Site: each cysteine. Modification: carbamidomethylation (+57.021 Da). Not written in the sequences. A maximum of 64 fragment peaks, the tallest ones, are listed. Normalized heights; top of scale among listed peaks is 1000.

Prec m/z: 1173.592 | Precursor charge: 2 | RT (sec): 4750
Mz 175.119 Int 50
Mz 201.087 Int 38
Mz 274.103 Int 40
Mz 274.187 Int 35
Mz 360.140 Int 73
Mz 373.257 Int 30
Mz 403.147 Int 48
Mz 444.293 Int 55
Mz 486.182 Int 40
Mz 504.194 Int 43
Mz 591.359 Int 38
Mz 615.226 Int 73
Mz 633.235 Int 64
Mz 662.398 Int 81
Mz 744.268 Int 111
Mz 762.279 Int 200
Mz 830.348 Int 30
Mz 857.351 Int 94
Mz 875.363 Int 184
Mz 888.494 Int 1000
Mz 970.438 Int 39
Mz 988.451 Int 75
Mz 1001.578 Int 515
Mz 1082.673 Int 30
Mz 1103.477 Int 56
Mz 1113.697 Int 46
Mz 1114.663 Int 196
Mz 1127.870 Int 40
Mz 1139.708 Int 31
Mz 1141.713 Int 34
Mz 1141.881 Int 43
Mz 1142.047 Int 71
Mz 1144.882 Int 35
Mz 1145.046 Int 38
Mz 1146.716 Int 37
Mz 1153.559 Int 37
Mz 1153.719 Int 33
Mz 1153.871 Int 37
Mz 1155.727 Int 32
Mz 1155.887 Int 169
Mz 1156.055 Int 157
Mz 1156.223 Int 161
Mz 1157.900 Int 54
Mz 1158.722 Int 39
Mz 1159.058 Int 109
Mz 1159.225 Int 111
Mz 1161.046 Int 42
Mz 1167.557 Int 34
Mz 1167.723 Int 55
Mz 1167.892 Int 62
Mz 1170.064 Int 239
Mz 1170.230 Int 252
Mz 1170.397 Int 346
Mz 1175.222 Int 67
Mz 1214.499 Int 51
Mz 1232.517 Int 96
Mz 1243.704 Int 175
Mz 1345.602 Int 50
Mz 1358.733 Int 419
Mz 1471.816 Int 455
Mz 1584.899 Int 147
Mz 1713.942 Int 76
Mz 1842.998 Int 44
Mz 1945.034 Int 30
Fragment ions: 888.494: y8, 1001.578: y9, 1471.816: y13, 1358.733: y12, 762.279: b7, 1114.663: y10, 875.363: b8, 1243.704: y11, 1584.899: y14, 744.268: b7-H2O, 1232.517: b11, 857.351: b8-H2O, 662.398: y6, 1713.942: y15, 988.451: b9, 360.140: int(ETE), 615.226: b6-H2O, 633.235: b6, 1103.477: b10, 444.293: y4, 1214.499: b11-H2O, 175.119: y1, 1345.602: b12, 403.147: b4, 1842.998: y16, 504.194: b5, 274.103: b3, 486.182: b5-H2O, 970.438: b9-H2O, 201.087: int(AE), 591.359: y5, 274.187: y2, 373.257: y3
Peptide: SDAETEEILDEILPEAFAVVR - confident
Modified residues: none
Formula: C103H164N24O38
Cleavages seen: 17 of 20
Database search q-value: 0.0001
Precursor neutral mass: 2345.169 Da
Order not shown by the fragments: S1-A3, P14-E15

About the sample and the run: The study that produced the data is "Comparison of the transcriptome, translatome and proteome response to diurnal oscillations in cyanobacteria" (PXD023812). Material from Synechocystis sp. PCC 6803 substr. GT-I was analysed. Sample conditions: strain: PCC 6803 substrain GT-I; material: cells; medium: BG-11; setting: turbidostat photobioreactor, artificial day-night light regime, 7% CO2. Protease: trypsin. The instrument in this experiment was Q Exactive HF; ions were fragmented by HCD.